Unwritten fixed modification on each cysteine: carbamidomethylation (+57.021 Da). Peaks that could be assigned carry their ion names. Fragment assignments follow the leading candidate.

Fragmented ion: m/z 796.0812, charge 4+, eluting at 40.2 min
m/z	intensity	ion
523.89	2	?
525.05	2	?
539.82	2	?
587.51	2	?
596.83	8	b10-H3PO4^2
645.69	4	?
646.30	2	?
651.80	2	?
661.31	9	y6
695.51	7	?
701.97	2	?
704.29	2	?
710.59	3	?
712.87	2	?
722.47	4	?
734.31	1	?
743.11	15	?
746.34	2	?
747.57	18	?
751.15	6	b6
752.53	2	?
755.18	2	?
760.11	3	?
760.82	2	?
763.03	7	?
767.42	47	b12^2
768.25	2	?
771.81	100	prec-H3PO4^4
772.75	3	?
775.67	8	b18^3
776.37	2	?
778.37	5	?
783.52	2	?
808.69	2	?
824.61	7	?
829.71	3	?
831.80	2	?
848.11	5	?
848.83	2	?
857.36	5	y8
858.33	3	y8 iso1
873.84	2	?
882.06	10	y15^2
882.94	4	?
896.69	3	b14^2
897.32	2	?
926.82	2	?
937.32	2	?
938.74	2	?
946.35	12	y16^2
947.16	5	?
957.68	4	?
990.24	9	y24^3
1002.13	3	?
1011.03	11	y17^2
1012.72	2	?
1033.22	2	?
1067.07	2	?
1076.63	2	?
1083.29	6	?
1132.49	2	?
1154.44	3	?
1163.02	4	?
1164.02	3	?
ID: NVRS(ph)DVS(ph)DQEEDEESERCPVSINLSK
Estimated confidence: secure
Alternatives: n/a
Modified residues: phosphorylation on S4 and phosphorylation on S7
Chemical formula: C120H199N37O58P2S
Theoretical neutral mass: 3180.2956 Da
Mass error: +0.0 ppm
Explained intensity: 57%
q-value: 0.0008
Protein match: Pericentriolar material 1 protein (Pcm1, Q9R0L6)
Measured neutral mass: 3180.296 Da
Residues the ladder does not order: N1-V2, R3-V6, S7-Q9, S15-C18, P19-V20, S21-K26

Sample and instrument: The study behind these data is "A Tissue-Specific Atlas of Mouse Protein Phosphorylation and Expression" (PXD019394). Source organism: Mus musculus. The sample: run type: fraction series; material: testis; extract: phosphopeptides, SCX-IMAC enrichment; fraction: 8. Cleaved with trypsin. MS2 spectra: CID, acquired on LTQ Orbitrap. Fragments were measured at unit resolution, so match them within 0.5 m/z.